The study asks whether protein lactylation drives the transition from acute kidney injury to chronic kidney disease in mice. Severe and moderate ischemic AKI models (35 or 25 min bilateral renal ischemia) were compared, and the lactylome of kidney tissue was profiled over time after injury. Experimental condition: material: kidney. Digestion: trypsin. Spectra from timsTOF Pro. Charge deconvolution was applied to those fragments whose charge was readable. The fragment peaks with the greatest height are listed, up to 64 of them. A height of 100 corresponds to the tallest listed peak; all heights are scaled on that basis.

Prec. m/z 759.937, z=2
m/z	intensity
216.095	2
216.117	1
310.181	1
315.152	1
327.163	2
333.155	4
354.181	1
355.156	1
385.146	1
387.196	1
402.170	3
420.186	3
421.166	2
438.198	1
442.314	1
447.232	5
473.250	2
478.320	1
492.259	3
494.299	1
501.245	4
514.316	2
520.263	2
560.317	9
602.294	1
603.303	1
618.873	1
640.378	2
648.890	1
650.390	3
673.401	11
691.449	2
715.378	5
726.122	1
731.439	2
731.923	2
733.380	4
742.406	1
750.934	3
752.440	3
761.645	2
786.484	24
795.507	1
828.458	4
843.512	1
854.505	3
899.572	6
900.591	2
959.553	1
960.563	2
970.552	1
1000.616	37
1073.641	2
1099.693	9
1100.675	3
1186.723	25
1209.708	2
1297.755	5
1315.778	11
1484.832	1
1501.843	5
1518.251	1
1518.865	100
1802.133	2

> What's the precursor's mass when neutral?
1517.859 Da, which is the difference m/z − 1.00728 multiplied by 2.

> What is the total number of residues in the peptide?
Residue count: 13.

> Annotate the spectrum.
310.181 y2+ | 447.232 y3+ | 560.317 y4+ | 673.401 y5+ | 786.484 y6+ | 899.572 y7+ | 1000.616 y8+ | 1099.693 y9+ | 1186.723 y10+ | 333.155 b3+ | 420.186 b4+ | 733.380 b7+ | 959.553 b9+ | 1209.708 b11+ | 1297.755 y11-NH3+ | 648.890 y11-H2O++ | 402.170 b4-H2O+ | 501.245 b5-H2O+ | 602.294 b6-H2O+ | 715.378 b7-H2O+ | 828.458 b8-H2O+ | 750.934 precursor-H2O++ | 1518.865 precursor+

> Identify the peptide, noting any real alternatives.
GFQSVTLLLLHYK
Reliability: confident, 99%

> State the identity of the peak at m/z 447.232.
m/z 447.232, ion y3+, the last 3 residues (HYK), charge 1+.

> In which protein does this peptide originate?
Ankyrin repeat domain-containing protein 27 (Ankrd27, Q3UMR0), residues 507 to 519.

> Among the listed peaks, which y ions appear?
y2, y3, y4, y5, y6, y7, y8, y9 and y10.

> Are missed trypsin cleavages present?
None were missed.